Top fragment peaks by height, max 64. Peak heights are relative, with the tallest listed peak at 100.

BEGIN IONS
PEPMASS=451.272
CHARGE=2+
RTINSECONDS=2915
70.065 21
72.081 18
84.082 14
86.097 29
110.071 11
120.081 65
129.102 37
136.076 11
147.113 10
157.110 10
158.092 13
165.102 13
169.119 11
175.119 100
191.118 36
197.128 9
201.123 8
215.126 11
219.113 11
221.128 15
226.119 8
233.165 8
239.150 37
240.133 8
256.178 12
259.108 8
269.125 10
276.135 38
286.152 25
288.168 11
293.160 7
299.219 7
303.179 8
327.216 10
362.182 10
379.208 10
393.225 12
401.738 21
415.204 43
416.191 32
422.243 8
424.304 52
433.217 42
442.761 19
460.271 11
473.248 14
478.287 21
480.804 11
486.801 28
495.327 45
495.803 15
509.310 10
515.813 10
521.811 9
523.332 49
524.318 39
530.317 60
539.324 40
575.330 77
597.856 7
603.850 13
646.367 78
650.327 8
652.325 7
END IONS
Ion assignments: Imm-P at 70.065, Imm-V at 72.081, Imm-F at 120.081, y1-18 at 157.110, y1-17 at 158.092, y1 at 175.119, internal-PV at 197.128, b2-17 at 239.150, b2 at 256.178, y5^2 at 288.168, a3 at 299.219, b3 at 327.216, y3-17 at 362.182, y3 at 379.208, y7-17^2 at 393.225, y7^2 at 401.738, precursor-17^2 at 442.761, b5 at 523.332, y5 at 575.330, y6 at 646.367
Sequences that fit:
- VRAPVFGR (confidence 99%)
PTMs: none
Theoretical neutral mass: 900.5294 Da
Share of listed intensity explained: 41%
Protein: Podocan (Podn, Q7TQ62)
Position in protein: 24-31
Precursor neutral mass: 900.529 Da

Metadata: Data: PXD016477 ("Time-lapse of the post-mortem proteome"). The sample originates from Mus musculus. Recorded for this sample: strain: CBB6F1; material: mandible (dentary); genotype: wild type; treatment: post-mortem at 21 °C; time: 24 h post-mortem. Cleavage enzyme: trypsin. Mass spectrometer: Q Exactive.